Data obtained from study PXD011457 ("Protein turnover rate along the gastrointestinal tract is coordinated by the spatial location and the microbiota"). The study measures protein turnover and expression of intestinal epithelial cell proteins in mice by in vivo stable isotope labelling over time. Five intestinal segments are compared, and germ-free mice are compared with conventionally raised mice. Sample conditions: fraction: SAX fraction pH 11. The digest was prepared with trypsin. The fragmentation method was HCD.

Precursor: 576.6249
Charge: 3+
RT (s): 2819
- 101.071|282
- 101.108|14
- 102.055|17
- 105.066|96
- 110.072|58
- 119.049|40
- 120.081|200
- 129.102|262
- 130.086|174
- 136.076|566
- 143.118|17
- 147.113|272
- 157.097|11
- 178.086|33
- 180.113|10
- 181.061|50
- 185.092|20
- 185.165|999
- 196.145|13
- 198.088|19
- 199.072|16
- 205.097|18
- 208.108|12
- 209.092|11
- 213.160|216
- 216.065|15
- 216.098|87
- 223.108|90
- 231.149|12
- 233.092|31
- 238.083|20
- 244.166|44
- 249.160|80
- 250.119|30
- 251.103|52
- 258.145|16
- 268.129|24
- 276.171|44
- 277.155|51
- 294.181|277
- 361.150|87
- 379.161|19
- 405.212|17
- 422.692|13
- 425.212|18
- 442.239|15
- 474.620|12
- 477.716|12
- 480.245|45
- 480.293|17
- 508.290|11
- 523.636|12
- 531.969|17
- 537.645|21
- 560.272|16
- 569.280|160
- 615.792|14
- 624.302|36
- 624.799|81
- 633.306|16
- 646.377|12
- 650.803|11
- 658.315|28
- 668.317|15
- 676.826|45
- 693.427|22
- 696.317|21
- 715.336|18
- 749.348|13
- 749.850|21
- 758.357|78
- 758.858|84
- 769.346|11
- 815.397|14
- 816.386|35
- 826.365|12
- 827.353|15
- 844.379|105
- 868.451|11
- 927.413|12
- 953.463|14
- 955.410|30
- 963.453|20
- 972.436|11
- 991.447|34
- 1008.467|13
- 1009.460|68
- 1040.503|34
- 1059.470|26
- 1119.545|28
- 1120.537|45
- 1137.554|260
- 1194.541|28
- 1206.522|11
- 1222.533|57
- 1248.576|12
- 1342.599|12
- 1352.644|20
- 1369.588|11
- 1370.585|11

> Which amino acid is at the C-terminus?
Lysine (K).

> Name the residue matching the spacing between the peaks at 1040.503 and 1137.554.
With a residue mass of 97.053, proline (P) matches the gap of 97.051.

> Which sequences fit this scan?
VIYSQPSTRSEGEFK 99%

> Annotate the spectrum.
147.113: y1 | 294.181: y2 | 480.245: y4 | 696.317: y6 | 953.463: y8 | 1040.503: y9 | 1137.554: y10 | 569.280: y10²⁺ | 633.306: y11²⁺ | 1352.644: y12 | 676.826: y12²⁺ | 758.357: y13²⁺ | 213.160: b2 | 129.102: y1-H2O | 130.086: y1-NH3 | 276.171: y2-H2O | 277.155: y2-NH3 | 405.212: y3-H2O | 1119.545: y10-H2O | 560.272: y10-H2O²⁺ | 1248.576: y11-NH3 | 624.302: y11-H2O²⁺ | 624.799: y11-NH3²⁺ | 668.317: y12-NH3²⁺ | 749.348: y13-H2O²⁺ | 749.850: y13-NH3²⁺ | 185.165: a2 | 157.097: internal-PS-CO | 185.092: internal-PS | 198.088: internal-SQ-H2O | 216.098: internal-SQ | 223.108: internal-YS-CO | 233.092: internal-YS-H2O | 251.103: internal-YS | 361.150: internal-YSQ-H2O | 379.161: internal-YSQ | 442.239: internal-PSTR | 658.315: internal-PSTRSE | 101.071: immonium Q | 101.108: immonium K | 102.055: immonium E | 120.081: immonium F | 136.076: immonium Y | 758.858: y13²⁺ M+1

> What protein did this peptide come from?
Junctional adhesion molecule A (F11r, O88792), residues 279 to 293.

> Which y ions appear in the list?
y1, y2, y4, y6, y8, y9, y10, y11, y12 and y13.

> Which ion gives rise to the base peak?
m/z 185.165 corresponds to a2, i.e. the first 2 residues (VI), charge 1+, minus CO.